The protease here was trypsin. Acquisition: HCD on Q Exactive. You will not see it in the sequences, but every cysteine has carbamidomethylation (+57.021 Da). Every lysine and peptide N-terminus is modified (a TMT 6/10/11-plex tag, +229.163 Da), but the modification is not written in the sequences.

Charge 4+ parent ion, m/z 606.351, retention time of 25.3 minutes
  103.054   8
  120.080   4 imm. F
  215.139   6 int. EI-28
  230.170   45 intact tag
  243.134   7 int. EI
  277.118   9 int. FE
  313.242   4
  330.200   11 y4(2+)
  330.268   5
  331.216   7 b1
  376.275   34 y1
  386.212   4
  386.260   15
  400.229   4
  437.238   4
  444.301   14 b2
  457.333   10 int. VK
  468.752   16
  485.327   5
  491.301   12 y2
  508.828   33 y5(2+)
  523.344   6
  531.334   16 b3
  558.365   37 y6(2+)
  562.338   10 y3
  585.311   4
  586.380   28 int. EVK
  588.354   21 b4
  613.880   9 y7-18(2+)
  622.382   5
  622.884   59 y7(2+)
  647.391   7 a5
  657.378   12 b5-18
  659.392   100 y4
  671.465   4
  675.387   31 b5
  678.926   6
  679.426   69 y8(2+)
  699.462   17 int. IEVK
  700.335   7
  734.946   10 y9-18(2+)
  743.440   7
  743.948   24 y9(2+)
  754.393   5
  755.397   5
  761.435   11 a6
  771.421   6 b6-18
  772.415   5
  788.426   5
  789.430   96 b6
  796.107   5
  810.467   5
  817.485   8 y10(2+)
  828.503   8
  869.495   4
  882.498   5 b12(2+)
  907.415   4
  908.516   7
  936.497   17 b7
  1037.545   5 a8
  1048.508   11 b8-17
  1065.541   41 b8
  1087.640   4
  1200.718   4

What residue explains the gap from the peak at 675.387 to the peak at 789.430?
gap=114.043; residue=asparagine (N); residue mass=114.043

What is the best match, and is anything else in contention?
TLSGSNFEIEVKPADK
Conf.: 0.99